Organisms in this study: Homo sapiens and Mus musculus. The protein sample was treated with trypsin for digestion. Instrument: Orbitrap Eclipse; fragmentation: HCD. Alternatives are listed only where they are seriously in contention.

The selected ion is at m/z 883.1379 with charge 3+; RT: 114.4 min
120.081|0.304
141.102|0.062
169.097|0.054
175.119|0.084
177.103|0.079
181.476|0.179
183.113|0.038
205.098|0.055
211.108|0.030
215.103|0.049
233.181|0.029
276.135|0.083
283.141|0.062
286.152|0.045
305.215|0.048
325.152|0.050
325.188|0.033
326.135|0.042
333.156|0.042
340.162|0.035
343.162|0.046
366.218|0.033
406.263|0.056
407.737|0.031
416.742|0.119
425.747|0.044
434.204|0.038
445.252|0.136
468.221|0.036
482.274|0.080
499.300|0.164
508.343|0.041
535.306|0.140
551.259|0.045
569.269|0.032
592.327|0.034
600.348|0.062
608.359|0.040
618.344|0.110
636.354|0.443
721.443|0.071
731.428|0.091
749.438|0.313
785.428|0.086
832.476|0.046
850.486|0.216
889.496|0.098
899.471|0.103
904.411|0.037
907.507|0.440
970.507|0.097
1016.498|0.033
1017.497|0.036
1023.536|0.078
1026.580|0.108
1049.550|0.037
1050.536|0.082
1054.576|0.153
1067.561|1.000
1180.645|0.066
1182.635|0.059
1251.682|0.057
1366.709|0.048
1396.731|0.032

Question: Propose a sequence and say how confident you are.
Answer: [+304.2071]-TETITGFQVDAIPANGQTPVQR, high, 99%

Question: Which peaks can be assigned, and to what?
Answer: 175.119 (y(1)) | 499.300 (y(4)) | 600.348 (y(5)) | 785.428 (y(7)) | 899.471 (y(8)) | 970.507 (y(9)) | 1067.561 (y(10)) | 1180.645 (y(11)) | 1251.682 (y(12)) | 1366.709 (y(13)) | 406.263 (b(1)) | 535.306 (b(2)) | 636.354 (b(3)) | 749.438 (b(4)) | 850.486 (b(5)) | 907.507 (b(6)) | 1054.576 (b(7)) | 1182.635 (b(8)) | 1396.731 (b(10)) | 286.152 (y(2)-NH3) | 482.274 (y(4)-NH3) | 1049.550 (y(10)-H2O) | 1050.536 (y(10)-NH3) | 618.344 (b(3)-H2O) | 731.428 (b(4)-H2O) | 832.476 (b(5)-H2O) | 889.496 (b(6)-H2O) | 608.359 (a(3)) | 721.443 (a(4)) | 1026.580 (a(7)) | 141.102 (int PA-CO) | 169.097 (int PA) | 177.103 (int GF-CO) | 205.098 (int GF) | 215.103 (int VD) | 276.135 (int FQ) | 283.141 (int PAN) | 325.188 (int PVQ) | 333.156 (int GFQ) | 340.162 (int PANG) | 343.162 (int QVD) | 434.204 (int TGFQ) | 468.221 (int PANGQ) | 569.269 (int PANGQT) | 120.081 (F immonium) | 305.215 (intact tag)

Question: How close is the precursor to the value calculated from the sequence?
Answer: Theory gives m/z 883.1385; the error is then -0.7 ppm.